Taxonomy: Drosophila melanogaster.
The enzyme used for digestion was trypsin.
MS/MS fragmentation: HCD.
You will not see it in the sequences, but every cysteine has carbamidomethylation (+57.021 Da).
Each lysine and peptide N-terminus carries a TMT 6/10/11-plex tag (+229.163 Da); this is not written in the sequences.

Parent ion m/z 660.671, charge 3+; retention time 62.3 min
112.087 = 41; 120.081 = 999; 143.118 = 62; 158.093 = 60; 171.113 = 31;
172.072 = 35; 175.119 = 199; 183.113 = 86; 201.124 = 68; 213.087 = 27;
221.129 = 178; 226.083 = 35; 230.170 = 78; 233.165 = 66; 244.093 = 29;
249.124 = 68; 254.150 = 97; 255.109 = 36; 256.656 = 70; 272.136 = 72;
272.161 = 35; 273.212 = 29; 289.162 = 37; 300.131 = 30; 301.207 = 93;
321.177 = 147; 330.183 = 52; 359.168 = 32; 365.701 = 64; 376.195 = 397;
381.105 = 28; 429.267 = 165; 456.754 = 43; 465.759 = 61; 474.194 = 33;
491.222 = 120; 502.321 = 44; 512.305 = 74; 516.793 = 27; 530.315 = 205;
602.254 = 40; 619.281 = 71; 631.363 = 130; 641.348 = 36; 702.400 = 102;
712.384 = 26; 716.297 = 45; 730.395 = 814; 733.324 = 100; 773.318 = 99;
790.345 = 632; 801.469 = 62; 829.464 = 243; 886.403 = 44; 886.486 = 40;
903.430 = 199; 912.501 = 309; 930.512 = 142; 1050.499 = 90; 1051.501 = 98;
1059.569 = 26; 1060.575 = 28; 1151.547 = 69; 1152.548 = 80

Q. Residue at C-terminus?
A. R, that is, arginine.

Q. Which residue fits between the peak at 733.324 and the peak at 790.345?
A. With a residue mass of 57.021, glycine (G) matches the gap of 57.021.

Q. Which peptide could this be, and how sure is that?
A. AQTEAVTFLGNQDSNR
P(correct): 99%

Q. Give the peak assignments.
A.
ion	m/z
imm. R-NH3	112.087
imm. F	120.081
internal AV-CO	143.118
y1-NH3	158.093
internal AV	171.113
internal GN	172.072
y1	175.119
internal VT-H2O	183.113
internal VT	201.124
internal TF-CO	221.129
tag ion	230.170
internal QD	244.093
internal TF	249.124
internal AVT-H2O	254.150
y2-NH3	272.136
internal AVT	272.161
a1	273.212
y2	289.162
internal GNQ	300.131
b1	301.207
y3-NH3	359.168
y3	376.195
b2	429.267
y4-NH3	474.194
y4	491.222
a3	502.321
b3-H2O	512.305
b3	530.315
y5-NH3	602.254
y5	619.281
b4-H2O	641.348
a5	702.400
b5-H2O	712.384
y6-NH3	716.297
b5	730.395
y6	733.324
y7-NH3	773.318
y7	790.345
a6	801.469
b6	829.464
y8-NH3	886.403
y8	903.430
b7-H2O	912.501
b7	930.512
y9	1050.499
y9 13C	1051.501
b8-H2O	1059.569
b8-H2O 13C	1060.575
y10	1151.547
y10 13C	1152.548

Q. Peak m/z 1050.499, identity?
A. m/z 1050.499 is labelled y9, which refers to the last 9 residues (FLGNQDSNR), charge 1+.

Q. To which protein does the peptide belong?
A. Polymerase (DNA-directed), delta interacting protein 2, isoform B (POLDIP2, Q8IPQ6), residues 202 to 217.